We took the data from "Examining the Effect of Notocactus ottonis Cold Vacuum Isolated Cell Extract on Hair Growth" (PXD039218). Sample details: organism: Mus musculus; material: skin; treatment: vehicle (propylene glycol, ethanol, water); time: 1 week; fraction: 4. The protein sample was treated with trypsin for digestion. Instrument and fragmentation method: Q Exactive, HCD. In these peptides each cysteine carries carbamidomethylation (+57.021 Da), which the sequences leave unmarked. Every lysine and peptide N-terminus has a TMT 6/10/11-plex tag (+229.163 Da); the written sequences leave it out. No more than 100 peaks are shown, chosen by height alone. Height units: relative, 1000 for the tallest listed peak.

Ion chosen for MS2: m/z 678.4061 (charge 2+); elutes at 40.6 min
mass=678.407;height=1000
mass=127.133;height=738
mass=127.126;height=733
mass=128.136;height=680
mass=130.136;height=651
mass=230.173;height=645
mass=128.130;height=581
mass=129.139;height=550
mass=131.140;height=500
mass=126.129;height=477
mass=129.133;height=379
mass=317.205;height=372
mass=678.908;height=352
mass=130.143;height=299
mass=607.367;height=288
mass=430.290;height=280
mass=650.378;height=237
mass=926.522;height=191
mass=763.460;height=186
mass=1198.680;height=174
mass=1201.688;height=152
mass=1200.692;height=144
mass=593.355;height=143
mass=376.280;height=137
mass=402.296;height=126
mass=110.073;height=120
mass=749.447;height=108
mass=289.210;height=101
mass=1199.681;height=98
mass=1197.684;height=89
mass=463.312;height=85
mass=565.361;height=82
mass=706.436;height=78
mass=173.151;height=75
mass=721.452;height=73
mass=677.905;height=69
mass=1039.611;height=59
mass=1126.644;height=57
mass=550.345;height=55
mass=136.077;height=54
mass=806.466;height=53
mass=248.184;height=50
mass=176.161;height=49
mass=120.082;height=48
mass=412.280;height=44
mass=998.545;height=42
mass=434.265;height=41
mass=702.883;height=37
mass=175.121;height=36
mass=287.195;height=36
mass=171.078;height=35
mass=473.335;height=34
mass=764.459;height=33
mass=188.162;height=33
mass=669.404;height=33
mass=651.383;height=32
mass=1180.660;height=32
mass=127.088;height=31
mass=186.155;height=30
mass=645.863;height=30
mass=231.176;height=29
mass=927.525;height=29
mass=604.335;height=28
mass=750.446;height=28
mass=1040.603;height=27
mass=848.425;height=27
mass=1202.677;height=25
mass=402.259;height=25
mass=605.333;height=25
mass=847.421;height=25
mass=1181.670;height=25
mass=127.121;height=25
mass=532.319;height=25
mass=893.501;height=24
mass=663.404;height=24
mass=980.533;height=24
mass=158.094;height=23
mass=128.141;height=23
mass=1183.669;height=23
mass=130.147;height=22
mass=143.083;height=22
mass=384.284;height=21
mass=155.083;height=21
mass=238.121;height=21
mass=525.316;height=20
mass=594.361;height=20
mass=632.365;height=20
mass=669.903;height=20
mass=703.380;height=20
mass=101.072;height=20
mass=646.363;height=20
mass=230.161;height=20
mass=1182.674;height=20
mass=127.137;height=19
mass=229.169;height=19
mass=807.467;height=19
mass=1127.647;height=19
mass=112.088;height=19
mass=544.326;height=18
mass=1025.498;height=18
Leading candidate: SLYGVGSSK (almost certain)
Mods: only the fixed ones; Theoretical neutral mass: 1354.7862 Da; Intensity explained: 83%; Backbone bonds with an ion: 8 of 8; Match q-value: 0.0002; Stretches of unproven order: none
Fragment matches: tag reporter 126.129, tag reporter 127.121, tag reporter 127.126, tag reporter 127.133, tag reporter 127.137, tag reporter 128.130, tag reporter 128.136, tag reporter 128.141, tag reporter 129.133, tag reporter 129.139, tag reporter 130.136, tag reporter 130.143, tag reporter 130.147, tag reporter 131.140, immonium Y 136.077, cleaved tag 230.173, cleaved tag iso1 231.176, a1 289.210, b1 317.205, y1 376.280, a2 402.296, b2-H2O 412.280, b2 430.290, y2 463.312, y3 550.345, a3 565.361, b3 593.355, b3 iso1 594.361, y4 607.367, b4-H2O 632.365, b4 650.378, b4 iso1 651.383, prec-H2O++ 669.404, prec-H2O++ iso1 669.903, prec++ 678.407, prec++ iso1 678.908, y5 706.436, a5 721.452, b5 749.447, b5 iso1 750.446, y6 763.460, y6 iso1 764.459, b6 806.466, b6 iso1 807.467, b7 893.501, y7 926.522, y7 iso1 927.525, b8 980.533, y8 1039.611